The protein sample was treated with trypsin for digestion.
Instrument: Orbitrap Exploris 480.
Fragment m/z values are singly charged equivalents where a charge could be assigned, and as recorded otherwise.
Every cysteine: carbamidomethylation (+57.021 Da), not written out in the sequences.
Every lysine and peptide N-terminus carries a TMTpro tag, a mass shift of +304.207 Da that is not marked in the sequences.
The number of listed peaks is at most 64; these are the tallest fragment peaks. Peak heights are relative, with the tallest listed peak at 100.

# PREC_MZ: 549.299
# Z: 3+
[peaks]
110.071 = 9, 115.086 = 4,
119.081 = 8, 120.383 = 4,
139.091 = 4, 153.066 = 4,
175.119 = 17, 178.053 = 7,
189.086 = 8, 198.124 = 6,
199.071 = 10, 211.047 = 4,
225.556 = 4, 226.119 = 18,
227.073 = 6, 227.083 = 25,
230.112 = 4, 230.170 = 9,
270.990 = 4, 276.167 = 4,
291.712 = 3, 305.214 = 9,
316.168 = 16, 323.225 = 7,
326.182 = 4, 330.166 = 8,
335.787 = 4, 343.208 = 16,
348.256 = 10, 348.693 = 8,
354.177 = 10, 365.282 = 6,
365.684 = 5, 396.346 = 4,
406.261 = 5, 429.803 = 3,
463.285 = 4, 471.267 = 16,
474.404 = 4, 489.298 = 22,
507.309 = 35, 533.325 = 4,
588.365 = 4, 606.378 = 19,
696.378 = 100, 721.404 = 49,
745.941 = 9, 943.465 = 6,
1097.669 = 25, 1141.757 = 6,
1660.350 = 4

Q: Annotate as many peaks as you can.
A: y1 +R (175.119) | y3 +PA (343.208) | y4 +Q (471.267) | y6 +PQ (696.378) | y6(2+) (348.693) | b1 +T (406.261) | b2 +T (507.309) | b3 +V (606.378) | b4 +D (721.404) | y3-NH3 (326.182) | b2-H2O (489.298) | b3-H2O (588.365) | internal QP-CO (198.124) | internal QP (226.119) | internal TQ (230.112) | internal QPQ (354.177) | intact tag (305.214)

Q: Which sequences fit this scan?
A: TTVDTQPQQPAR, 99%

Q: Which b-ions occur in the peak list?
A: b1, b2, b3 and b4.

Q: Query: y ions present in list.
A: y1, y3, y4 and y6.

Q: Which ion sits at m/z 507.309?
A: That's b2 at m/z 507.309, in other words the first 2 residues (TT), charge 1+.

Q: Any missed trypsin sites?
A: The peptide contains none.